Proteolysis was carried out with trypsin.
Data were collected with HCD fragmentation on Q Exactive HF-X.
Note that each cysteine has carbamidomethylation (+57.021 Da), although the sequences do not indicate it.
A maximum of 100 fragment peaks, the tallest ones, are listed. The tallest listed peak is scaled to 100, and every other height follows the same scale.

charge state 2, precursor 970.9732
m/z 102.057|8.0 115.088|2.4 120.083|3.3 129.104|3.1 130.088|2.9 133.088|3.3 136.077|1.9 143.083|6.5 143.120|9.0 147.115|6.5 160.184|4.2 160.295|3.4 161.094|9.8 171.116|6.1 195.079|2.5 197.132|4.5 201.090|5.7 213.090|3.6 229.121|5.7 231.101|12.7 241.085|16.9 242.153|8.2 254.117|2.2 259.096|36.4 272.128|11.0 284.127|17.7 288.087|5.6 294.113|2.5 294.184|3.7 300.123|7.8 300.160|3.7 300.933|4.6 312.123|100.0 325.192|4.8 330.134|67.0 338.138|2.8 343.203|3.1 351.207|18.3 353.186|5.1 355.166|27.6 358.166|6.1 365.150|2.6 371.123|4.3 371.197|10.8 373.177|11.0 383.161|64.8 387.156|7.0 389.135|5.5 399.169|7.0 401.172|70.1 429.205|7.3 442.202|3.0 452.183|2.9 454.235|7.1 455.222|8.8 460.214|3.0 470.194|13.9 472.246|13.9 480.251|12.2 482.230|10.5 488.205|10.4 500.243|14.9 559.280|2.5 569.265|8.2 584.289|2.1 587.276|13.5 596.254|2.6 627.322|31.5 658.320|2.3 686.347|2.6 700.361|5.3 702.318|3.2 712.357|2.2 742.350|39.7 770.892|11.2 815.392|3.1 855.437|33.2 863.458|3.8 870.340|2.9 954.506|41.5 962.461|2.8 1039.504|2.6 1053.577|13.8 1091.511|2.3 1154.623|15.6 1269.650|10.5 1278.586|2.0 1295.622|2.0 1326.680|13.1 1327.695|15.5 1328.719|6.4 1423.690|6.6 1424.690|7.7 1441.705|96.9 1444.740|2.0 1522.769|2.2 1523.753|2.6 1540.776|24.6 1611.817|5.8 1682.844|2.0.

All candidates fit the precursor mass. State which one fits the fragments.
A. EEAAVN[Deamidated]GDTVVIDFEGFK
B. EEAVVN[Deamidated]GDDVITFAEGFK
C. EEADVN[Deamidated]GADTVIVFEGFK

Result: A, EEAAVN[Deamidated]GDTVVIDFEGFK. The b and y ions that match come to 21 for A, 9 for B and 10 for C.

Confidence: 0.99
Peak labels: a(1)+ (102.06) | int(AA-CO) (115.09) | imm F (120.08) | y(1)-H2O+ (129.10) | y(1)-NH3+ (130.09) | int(AA) (143.08) | int(AV-CO) (143.12) | y(1)+ (147.12) | int(AV) (171.12) | int(EA) (201.09) | int(ID) (229.12) | a(2)+ (231.10) | b(2)-H2O+ (241.09) | int(AAV) (242.15) | int(EAA-H2O) (254.12) | b(2)+ (259.10) | int(EAA) (272.13) | int(N[Deamidated]GD) (288.09) | y(2)+ (294.18) | b(3)-H2O+ (312.12) | b(3)+ (330.13) | y(3)+ (351.21) | int(EAAV) (371.20) | a(4)+ (373.18) | b(4)-H2O+ (383.16) | int(VN[Deamidated]GD) (387.16) | int(N[Deamidated]GDT) (389.14) | b(4)+ (401.17) | a(5)+ (472.25) | y(4)+ (480.25) | b(5)-H2O+ (482.23) | b(5)+ (500.24) | y(5)+ (627.32) | y(13)-H2O++ (712.36) | y(6)+ (742.35) | y(14)++ (770.89) | y(7)+ (855.44) | y(8)+ (954.51) | precursor-NH3++ (962.46) | y(9)+ (1053.58) | y(10)+ (1154.62) | y(11)+ (1269.65) | y(12)+ (1326.68) | y(13)-H2O+ (1423.69) | y(13)-NH3+ (1424.69) | y(13)+ (1441.71) | y(14)-H2O+ (1522.77) | y(14)-NH3+ (1523.75) | y(14)+ (1540.78) | y(15)+ (1611.82) | y(16)+ (1682.84)